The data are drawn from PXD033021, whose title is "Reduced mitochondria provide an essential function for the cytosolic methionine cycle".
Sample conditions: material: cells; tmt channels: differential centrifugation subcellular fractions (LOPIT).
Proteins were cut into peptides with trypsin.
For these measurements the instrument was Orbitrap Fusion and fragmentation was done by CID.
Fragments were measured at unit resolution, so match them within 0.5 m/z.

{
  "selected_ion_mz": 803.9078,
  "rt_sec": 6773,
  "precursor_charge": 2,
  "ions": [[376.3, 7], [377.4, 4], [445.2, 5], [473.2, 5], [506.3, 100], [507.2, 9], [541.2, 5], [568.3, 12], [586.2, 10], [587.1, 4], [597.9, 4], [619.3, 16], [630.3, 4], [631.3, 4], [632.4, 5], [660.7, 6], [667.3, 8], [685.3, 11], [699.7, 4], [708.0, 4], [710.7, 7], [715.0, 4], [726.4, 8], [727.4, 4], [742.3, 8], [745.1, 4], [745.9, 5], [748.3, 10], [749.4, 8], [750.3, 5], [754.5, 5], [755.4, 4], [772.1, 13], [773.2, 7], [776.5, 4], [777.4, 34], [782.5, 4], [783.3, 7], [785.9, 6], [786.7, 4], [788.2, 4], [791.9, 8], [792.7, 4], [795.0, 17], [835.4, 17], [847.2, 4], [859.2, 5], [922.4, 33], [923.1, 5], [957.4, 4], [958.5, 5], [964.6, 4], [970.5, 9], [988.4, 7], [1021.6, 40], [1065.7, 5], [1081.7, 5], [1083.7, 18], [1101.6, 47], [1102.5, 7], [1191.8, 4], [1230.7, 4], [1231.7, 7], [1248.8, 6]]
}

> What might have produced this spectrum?
DATAGGIVSSEIPSFR
How sure: very high

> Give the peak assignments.
| m/z | ion |
|---|---|
| 445.2 | a6 |
| 473.2 | b6 |
| 506.3 | y4 |
| 507.2 | y4 isotope |
| 568.3 | b7-H2O |
| 586.2 | b7 |
| 587.1 | b7 isotope |
| 619.3 | y5 |
| 667.3 | b8-H2O |
| 685.3 | b8 |
| 748.3 | y6 |
| 795.0 | parent-H2O^2+ |
| 835.4 | y7 |
| 922.4 | y8 |
| 970.5 | b11-H2O |
| 988.4 | b11 |
| 1021.6 | y9 |
| 1101.6 | b12 |
| 1102.5 | b12 isotope |
| 1230.7 | y12-H2O |
| 1231.7 | y12-NH3 |
| 1248.8 | y12 |